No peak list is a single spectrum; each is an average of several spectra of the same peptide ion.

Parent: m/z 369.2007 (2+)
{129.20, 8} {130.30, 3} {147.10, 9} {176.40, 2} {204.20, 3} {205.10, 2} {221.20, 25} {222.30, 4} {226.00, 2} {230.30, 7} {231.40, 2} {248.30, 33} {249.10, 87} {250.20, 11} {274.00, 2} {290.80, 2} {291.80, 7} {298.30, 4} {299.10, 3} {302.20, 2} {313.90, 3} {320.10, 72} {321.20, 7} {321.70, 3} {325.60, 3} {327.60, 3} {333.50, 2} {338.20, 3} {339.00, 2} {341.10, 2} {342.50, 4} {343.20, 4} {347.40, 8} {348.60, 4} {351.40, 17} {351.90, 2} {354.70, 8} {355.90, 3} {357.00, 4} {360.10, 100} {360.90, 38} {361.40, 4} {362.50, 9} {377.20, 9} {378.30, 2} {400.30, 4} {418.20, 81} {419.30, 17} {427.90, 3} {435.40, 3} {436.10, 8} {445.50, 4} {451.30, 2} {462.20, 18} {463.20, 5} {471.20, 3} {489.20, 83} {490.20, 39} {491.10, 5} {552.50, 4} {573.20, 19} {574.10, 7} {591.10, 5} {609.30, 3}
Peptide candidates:
* Q(-17.03)HAGLTK	very strong
Mods: cyclisation to pyroglutamate on Q1; Elemental formula: C32H52N10O10; Intensity explained: 68%; Bond coverage: 5 of 6; Order not fixed by the main ion series: Q1-H2
Fragment assignments: 147.10 (y1) | 221.20 (a2) | 248.30 (y2) | 249.10 (b2) | 320.10 (b3) | 343.20 (y3-H2O) | 360.10 (p-H2O++) | 377.20 (b4) | 378.30 (b4 M+1) | 400.30 (y4-H2O) | 418.20 (y4) | 419.30 (y4 M+1) | 462.20 (a5) | 489.20 (y5) | 573.20 (b6-H2O) | 574.10 (b6-H2O M+1) | 609.30 (y6-NH3)

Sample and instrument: The sample is from Escherichia coli. Precursors were fragmented using CID. MS2 resolution: low (0.5 m/z tolerance).